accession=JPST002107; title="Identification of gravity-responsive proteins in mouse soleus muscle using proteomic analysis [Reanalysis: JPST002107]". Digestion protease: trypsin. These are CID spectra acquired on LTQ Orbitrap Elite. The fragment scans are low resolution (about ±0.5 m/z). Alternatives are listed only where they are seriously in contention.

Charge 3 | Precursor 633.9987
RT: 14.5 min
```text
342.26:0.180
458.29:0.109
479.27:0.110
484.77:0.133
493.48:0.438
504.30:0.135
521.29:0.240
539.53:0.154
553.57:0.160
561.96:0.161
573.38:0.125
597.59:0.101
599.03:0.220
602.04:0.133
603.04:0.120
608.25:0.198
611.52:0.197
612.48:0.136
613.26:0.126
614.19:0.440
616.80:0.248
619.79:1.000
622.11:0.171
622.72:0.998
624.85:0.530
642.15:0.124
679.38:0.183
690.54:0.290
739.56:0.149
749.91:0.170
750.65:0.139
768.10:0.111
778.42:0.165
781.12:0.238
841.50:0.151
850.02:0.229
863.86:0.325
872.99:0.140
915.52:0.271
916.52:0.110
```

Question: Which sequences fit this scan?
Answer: ARRHPHTEHVQQTFR
Match confidence: 0.99

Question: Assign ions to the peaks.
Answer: 679.38 = y5+, 778.42 = y6+ +V, 915.52 = y7+ +H, 458.29 = y7++, 573.38 = y9++ +TE, 642.15 = y10++ +H, 690.54 = y11++ +P, 521.29 = b4+, 561.96 = b9++, 611.52 = b10++ +V, 739.56 = b12++ +QQ, 863.86 = b14++ +TF, 504.30 = b4-NH3+, 493.48 = b8++ or b12+++, 916.52 = y7+ isotope

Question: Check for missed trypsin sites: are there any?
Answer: 2, located after R2 and R3.

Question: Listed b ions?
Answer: b4, b9, b10, b12 and b14.

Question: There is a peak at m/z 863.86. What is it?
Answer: The peak at m/z 863.86 is assigned to b14++, which represents the first 14 residues (ARRHPHTEHVQQTF), charge 2+.

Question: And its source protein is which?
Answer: Heat shock protein beta-7 (Hspb7, P35385), residues 150 to 164.